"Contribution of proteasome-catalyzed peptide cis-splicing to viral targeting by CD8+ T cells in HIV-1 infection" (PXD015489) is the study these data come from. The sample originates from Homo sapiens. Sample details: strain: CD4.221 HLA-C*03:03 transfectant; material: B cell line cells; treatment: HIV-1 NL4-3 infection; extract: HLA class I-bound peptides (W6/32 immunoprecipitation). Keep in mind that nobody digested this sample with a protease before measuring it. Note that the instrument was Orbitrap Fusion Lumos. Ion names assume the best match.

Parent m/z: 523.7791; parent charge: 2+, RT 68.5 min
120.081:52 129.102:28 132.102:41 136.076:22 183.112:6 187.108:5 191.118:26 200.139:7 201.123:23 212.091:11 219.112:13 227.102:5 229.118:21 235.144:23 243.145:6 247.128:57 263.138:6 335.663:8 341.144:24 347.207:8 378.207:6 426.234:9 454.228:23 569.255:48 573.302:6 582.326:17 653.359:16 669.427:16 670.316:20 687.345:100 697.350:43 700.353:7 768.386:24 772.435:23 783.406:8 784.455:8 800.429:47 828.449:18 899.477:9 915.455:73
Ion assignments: 687.345 -> b6; 915.455 -> b8; 247.128 -> y2; 120.081 -> imm F; 569.255 -> int PENID; 800.429 -> b7; 132.102 -> y1; 191.118 -> a2; 341.144 -> int PEN; 454.228 -> int PENI; 772.435 -> a7; 229.118 -> y2-H2O; 670.316 -> b6-NH3; 828.449 -> y7; 219.112 -> b2; 426.234 -> int AKPE; 899.477 -> y8; 783.406 -> b7-NH3; 335.663 -> b6-NH3^2+; 347.207 -> b3; 200.139 -> int AK; 700.353 -> y6; 573.302 -> b5; 227.102 -> int PE
What it could be:
- FAKPENIDL, probability 0.99
Monoisotopic mass: 1045.5444 Da
Error: -0.7 ppm
Matched intensity: 71%
Neutral mass: 1045.544 Da